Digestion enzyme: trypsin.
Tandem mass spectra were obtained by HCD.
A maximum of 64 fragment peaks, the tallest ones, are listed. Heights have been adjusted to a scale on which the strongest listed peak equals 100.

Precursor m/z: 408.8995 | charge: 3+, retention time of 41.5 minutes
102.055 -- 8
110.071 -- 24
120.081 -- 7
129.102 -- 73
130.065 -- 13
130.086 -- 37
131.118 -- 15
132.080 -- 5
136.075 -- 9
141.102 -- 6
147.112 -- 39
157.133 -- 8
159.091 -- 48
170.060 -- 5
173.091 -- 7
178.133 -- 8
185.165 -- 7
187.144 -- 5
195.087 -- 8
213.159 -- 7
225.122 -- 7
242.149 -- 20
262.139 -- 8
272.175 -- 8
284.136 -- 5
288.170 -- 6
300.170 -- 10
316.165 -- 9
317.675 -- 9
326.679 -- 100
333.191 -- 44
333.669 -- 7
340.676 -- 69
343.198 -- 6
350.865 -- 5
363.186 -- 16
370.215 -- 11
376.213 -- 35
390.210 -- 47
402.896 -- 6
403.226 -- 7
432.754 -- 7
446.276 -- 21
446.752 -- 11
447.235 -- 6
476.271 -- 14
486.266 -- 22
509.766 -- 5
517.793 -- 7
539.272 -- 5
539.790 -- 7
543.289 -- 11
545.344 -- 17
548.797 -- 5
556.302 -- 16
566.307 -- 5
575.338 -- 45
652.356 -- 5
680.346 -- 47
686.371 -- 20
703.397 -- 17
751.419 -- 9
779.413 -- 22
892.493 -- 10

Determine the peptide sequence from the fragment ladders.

Given a precursor m/z of 408.8995 and a charge of 3+, the neutral mass equals 1223.677 Da.

y series, read from the C-terminus, starting from water plus a proton (19.018):
y1 147.112: +128.094 = K
y2 333.191: +186.079 = W
y3 446.276: +113.085 = L/I
y4 545.344: +99.068 = V
From the last y ion to the intact peptide (MH+): 679.34 = an unread stretch

b ladder from the N-terminus, baseline proton = 1.007:
b 486.266: +485.259 = an unread stretch
b 543.289: +57.023 = G
b 680.346: +137.057 = H
b 779.413: +99.067 = V
b 892.493: +113.080 = L/I
MH+ less water exceeds the last b ion by 314.18, corresponding to tentatively K + W, order unknown

Sequence with mass gaps: <485.259>GHVLWK. Each L may be isoleucine.

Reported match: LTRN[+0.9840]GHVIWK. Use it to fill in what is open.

- LTRN[+0.9840]: calculated 485.260, observed 485.259
Calculated mass 1223.677 Da; observed 1223.677 Da.

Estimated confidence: confident
Annotated peaks: {"y1": 147.112, "y2": 333.191, "y3": 446.276, "y4": 545.344, "y6++": 370.215, "y9++": 556.302, "b4": 486.266, "b5": 543.289, "b6": 680.346, "b6++": 340.676, "b7": 779.413, "b7++": 390.210, "b8": 892.493, "b8++": 446.752, "b9++": 539.790, "y1-H2O": 129.102, "y1-NH3": 130.086, "y2-NH3": 316.165, "a2": 187.144, "a7": 751.419, "prec-H2O+++": 402.896, "prec-NH3+++": 403.226, "internal-VI-CO": 185.165, "internal-GH": 195.087, "internal-VI": 213.159, "internal-IW-CO": 272.175, "internal-IW": 300.170, "immonium H": 110.071, "immonium W": 159.091}